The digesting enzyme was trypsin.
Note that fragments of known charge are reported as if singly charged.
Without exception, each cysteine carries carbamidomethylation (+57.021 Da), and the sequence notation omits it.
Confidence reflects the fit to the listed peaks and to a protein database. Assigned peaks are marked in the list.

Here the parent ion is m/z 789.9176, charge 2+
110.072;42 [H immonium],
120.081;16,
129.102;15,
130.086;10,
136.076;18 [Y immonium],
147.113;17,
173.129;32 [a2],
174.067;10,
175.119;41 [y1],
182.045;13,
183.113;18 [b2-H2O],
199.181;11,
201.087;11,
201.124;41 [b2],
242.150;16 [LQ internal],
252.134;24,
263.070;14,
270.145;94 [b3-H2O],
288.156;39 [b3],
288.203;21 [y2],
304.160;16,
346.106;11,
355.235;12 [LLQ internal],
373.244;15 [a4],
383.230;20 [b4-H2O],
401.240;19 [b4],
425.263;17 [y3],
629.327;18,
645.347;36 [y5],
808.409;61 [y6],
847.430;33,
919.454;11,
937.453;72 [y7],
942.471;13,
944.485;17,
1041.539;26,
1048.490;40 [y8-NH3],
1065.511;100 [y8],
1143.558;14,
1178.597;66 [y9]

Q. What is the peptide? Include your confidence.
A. ISSLLQEYGYHLR [99%]

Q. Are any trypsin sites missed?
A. None were missed.

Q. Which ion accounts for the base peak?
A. m/z 1065.511 represents y8, namely the last 8 residues (QEYGYHLR), charge 1+.

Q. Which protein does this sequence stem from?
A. DNA-directed RNA polymerase subunit beta (LOC118273727, A0A2H1WJP6, Spodoptera frugiperda), residues 1012 to 1024 (other genes whose proteins hold it: 1).

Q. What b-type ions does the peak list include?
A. b2, b3 and b4.